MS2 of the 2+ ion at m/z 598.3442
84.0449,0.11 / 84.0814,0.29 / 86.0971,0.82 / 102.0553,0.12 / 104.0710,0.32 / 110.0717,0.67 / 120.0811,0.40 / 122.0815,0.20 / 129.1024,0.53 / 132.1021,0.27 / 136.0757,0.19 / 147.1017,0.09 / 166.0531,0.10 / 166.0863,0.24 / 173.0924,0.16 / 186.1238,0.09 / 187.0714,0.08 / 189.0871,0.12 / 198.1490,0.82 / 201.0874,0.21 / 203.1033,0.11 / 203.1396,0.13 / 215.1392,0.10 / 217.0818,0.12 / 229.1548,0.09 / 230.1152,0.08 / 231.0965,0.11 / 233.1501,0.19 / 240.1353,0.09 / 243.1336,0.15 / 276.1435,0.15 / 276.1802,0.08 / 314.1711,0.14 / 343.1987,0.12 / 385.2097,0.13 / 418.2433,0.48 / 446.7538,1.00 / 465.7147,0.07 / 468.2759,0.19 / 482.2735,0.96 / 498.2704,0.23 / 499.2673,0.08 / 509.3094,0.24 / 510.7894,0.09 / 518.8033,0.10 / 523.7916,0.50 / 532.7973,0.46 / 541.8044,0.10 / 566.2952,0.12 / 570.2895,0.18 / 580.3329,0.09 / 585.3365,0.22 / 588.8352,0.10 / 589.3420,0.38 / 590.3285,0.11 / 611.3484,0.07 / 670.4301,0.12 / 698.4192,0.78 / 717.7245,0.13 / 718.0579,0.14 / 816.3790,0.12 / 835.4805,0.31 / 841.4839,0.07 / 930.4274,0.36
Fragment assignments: y1 132.1021, y2 233.1501, y5 498.2704, y6 611.3484, b5 585.3365, b6 698.4192, b7 835.4805, b7²⁺ 418.2433, b8²⁺ 446.7538, b9²⁺ 482.2735, b10²⁺ 532.7973, y2-H2O 215.1392, y4-H2O 343.1987, b10-H2O²⁺ 523.7916, a6 670.4301, prec-H2O²⁺ 589.3420, int(AT) 173.0924, int(ES-CO) 189.0871, int(ES) 217.0818, int(GAT) 230.1152, Imm-E-H2O 84.0449, Imm-L/I 86.0971, Imm-E 102.0553, Imm-H 110.0717
Candidates:
* RESIVLHGATL (confidence 0.99)
Theoretical neutral mass: 1194.6721 Da
Backbone bonds with an ion: 6 of 10
From protein: Mannose-1-phosphate guanylyltransferase regulatory subunit alpha (GMPPA, Q96IJ6)
Protein's organism: Homo sapiens
Precursor neutral mass: 1194.674 Da

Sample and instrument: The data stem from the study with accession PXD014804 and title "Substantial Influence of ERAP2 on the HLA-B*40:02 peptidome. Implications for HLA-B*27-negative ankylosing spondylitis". Source species: Homo sapiens. Experimental condition: strain: HMy2.C1R transfected with HLA-B*40:02; material: B lymphoblastoid cells; extract: HLA class I-bound peptides (W6/32 immunoaffinity, acid elution). Digestion enzyme: none used. Fragmentation was carried out by HCD, with Q Exactive as the instrument.